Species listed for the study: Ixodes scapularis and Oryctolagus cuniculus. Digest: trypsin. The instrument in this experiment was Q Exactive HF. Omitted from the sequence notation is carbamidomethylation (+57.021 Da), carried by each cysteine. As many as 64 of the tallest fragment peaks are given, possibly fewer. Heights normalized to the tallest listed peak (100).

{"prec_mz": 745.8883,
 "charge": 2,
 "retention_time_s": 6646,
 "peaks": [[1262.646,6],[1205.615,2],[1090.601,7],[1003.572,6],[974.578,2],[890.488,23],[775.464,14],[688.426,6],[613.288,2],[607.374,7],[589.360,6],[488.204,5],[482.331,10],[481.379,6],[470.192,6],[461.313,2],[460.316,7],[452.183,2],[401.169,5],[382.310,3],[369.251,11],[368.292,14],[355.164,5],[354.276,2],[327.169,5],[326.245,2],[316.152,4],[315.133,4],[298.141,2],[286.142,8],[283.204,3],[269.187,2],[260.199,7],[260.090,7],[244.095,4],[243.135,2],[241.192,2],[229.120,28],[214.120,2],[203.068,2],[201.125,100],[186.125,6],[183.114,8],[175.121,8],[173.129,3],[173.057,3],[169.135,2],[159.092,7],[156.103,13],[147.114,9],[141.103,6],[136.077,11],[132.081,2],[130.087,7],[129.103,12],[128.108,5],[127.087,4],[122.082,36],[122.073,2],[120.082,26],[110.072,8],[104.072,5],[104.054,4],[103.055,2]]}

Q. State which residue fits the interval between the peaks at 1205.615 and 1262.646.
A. A residue mass of 57.021, that of glycine (G), matches the observed gap of 57.031.

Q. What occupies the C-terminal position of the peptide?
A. Lysine, K.

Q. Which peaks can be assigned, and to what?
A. 147.114 (y1), 260.199 (y2), 460.316 (y4), 589.360 (y5), 688.426 (y6), 775.464 (y7), 890.488 (y8), 1003.572 (y9), 1090.601 (y10), 1205.615 (y11), 1262.646 (y12), 229.120 (b2), 286.142 (b3), 401.169 (b4), 488.204 (b5), 129.103 (y1-H2O), 130.087 (y1-NH3), 470.192 (b5-H2O), 201.125 (a2), 173.057 (internal GD), 203.068 (internal DS), 260.090 (internal GDS), 298.141 (internal DSL-H2O), 316.152 (internal DSL)

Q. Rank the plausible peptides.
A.
- DLGDSLDSVESLLK, probability 0.99

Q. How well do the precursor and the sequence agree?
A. Theoretical m/z = 745.8829, thus error = +7.3 ppm.

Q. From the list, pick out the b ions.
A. b2, b3, b4 and b5.